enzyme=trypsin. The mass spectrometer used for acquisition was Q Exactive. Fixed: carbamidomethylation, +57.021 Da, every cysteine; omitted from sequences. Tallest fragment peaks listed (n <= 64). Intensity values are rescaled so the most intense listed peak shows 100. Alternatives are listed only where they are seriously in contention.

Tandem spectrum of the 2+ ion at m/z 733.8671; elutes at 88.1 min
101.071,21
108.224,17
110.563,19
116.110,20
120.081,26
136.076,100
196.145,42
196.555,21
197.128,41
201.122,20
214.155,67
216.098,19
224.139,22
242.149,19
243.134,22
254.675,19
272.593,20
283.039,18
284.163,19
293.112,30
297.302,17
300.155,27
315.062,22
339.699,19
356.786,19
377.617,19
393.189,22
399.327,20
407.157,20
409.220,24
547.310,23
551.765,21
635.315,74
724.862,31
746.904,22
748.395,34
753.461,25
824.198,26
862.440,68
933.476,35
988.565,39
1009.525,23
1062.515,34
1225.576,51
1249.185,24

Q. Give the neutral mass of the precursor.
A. The expression (m/z − 1.00728) × 2 evaluates to 1465.720 Da.

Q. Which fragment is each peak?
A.
101.071 → a1
120.081 → Imm-F
136.076 → Imm-Y
214.155 → a2
224.139 → b2-H2O
242.149 → b2
293.112 → int YE
409.220 → y3
635.315 → y5
724.862 → prec-H2O(2+)
748.395 → y6
862.440 → y7
933.476 → y8
1062.515 → y9
1225.576 → y10

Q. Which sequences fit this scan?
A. QLYEANLPESFR, probability 0.99

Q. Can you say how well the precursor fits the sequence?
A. -0.3 ppm, based on a calculated m/z of 733.8673.

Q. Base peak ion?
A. m/z 136.076 = Imm-Y; the immonium ion of tyrosine.

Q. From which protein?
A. Small ArfGAP 1 (SMAP1, A0A671TWZ4), residues 96 to 107.

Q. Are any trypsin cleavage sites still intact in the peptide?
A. None were missed.